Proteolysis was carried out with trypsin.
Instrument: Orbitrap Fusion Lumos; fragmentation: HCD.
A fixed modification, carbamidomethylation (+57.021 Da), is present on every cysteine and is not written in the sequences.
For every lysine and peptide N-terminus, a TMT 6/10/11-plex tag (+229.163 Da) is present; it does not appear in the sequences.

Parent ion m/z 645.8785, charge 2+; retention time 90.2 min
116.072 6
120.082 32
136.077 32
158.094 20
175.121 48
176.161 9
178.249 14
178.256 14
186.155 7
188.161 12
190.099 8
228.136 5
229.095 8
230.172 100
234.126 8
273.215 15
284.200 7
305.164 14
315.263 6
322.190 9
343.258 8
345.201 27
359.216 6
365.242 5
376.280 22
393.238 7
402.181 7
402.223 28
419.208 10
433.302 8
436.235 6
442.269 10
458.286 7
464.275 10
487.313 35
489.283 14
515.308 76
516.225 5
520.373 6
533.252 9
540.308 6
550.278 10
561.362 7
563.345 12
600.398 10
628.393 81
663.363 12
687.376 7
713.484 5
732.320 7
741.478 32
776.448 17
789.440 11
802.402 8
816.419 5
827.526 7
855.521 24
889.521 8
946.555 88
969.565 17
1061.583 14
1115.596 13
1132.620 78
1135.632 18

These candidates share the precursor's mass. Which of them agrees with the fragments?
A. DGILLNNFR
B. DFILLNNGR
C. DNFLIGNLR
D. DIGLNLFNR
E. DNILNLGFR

A = DGILLNNFR. b and y ions with a match: 14 for A, 3 for B, 3 for C, 10 for D and 5 for E.

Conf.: very high
Assignments:
ion	m/z
Imm-F	120.082
y1-NH3	158.094
y1	175.121
int(LN)	228.136
int(NN)	229.095
tag ion	230.172
int(GIL)	284.200
y2-NH3	305.164
y2	322.190
b1	345.201
b2	402.223
y3-NH3	419.208
y3	436.235
a3	487.313
b3	515.308
y4-NH3	533.252
y4	550.278
a4	600.398
b4	628.393
y5	663.363
a5	713.484
b5	741.478
y6	776.448
a6	827.526
b6	855.521
y8	946.555
b7	969.565